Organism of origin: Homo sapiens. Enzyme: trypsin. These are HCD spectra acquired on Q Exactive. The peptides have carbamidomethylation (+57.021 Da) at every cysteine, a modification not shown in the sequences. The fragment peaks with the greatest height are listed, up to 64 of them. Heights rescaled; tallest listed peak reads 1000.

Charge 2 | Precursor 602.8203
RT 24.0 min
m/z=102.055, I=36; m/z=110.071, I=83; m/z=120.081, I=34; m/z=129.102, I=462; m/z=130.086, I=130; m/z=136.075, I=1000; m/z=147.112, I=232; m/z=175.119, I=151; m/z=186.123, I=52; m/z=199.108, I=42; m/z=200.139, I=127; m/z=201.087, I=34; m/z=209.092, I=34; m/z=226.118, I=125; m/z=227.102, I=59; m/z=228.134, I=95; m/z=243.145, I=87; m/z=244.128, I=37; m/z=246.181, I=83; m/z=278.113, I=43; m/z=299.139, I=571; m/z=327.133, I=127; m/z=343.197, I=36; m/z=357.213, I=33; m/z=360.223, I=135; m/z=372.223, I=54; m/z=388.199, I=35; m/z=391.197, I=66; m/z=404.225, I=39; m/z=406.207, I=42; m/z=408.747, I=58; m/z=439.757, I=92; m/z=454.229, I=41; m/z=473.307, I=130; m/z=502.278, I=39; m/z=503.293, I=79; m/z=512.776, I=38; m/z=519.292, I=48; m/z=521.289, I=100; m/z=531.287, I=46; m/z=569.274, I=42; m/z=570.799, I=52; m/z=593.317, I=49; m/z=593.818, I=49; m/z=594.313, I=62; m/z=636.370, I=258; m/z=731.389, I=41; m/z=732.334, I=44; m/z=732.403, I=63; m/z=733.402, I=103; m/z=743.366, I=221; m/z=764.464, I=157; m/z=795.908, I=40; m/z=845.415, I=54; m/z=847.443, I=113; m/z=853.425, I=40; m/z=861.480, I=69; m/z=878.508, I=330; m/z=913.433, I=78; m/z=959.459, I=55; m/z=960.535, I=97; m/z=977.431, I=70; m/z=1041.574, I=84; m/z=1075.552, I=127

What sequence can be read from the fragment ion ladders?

The neutral mass of the precursor (m/z 602.8203, 2+) is 1203.626 Da.

The y ladder begins at 19.018 (water plus a proton) and is read from the C-terminus:
y1 147.112: +128.094 = K
y2 246.181: +99.069 = V
y3 360.223: +114.042 = N
y4 473.307: +113.084 = L/I
y5 636.370: +163.063 = Y
y6 764.464: +128.094 = K
y7 878.508: +114.044 = N
y8 1041.574: +163.066 = Y
Step from the final y ion to the whole peptide (MH+): 163.06 = Y

b ladder, read from the N-terminal end, beginning with a proton (1.007):
b2 327.133: +326.126 = maybe Y + Y
b4 569.274: +242.141 = a gap that fits E + L/I, or K + N (order open)
b5 732.334: +163.060 = Y
b6 845.415: +113.081 = L/I
b7 959.459: +114.044 = N
From the end of the b ladder to the whole peptide (MH+, less water): 227.16 = a gap that fits K + V (order open)

The peptide comes out as YYNKYINVK, calculated mass 1203.629 Da. The steps do not tell L from I, so the letters chosen there are not shown by the ladders.

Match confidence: near certain
Marked peaks:
* 129.102 = y1-H2O
* 130.086 = y1-NH3
* 136.075 = Y immonium
* 147.112 = y1
* 200.139 = int IN-CO
* 228.134 = int IN
* 243.145 = int NK
* 246.181 = y2
* 278.113 = int YN
* 299.139 = a2
* 327.133 = b2
* 343.197 = y3-NH3
* 360.223 = y3
* 391.197 = int YIN
* 406.207 = int YNK
* 439.757 = y7 2+
* 473.307 = y4
* 512.776 = y8-NH3 2+
* 519.292 = int NKYI
* 521.289 = y8 2+
* 569.274 = b4
* 593.818 = precursor-H2O 2+
* 594.313 = precursor-NH3 2+
* 636.370 = y5
* 732.334 = b5
* 764.464 = y6
* 845.415 = b6
* 861.480 = y7-NH3
* 878.508 = y7
* 959.459 = b7
* 1041.574 = y8